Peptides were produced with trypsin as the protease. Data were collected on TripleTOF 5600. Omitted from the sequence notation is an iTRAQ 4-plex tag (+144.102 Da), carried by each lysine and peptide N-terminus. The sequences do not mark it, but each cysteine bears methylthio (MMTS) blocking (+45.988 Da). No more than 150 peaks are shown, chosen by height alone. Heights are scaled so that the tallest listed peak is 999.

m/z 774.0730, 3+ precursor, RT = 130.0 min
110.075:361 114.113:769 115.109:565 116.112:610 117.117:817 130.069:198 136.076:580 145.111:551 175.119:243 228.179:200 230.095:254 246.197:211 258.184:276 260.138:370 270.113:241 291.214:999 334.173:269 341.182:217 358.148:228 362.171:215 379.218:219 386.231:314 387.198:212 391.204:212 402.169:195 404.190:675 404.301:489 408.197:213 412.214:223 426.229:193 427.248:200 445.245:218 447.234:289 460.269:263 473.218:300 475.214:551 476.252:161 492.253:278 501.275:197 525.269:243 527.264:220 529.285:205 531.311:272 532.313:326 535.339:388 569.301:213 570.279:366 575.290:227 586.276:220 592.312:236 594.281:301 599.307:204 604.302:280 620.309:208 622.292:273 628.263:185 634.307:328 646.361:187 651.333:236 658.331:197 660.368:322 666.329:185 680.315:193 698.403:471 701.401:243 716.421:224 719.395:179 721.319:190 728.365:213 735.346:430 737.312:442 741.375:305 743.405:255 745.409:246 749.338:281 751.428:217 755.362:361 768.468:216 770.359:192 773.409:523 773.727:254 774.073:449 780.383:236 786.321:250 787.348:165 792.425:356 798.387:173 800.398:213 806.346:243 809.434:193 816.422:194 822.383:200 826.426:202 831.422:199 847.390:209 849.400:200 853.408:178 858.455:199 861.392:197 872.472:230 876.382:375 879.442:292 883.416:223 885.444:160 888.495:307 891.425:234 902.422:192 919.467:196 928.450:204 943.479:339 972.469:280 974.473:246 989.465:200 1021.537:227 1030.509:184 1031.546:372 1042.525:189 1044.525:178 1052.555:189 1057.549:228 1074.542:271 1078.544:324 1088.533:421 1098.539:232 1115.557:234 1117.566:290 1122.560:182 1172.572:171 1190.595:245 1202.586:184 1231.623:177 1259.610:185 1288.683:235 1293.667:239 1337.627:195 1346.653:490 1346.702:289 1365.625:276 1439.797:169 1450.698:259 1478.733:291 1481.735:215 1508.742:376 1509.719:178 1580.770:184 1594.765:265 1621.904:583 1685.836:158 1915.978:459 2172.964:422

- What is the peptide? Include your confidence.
  SGDAFDRPVTVGYLYMLK
Estimated confidence: 99%

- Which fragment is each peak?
  114.113 = tag reporter; 115.109 = tag reporter; 116.112 = tag reporter; 117.117 = tag reporter; 136.076 = Y immonium; 145.111 = cleaved tag; 291.214 = y1; 404.190 = b3; 404.301 = y2; 535.339 = y3; 622.292 = b5; 698.403 = y4; 737.312 = b6; 755.362 = b13^2+; 876.382 = b7-NH3; 972.469 = b8-H2O; 1172.572 = b10-H2O; 1190.595 = b10; 1346.702 = b12; 1509.719 = b13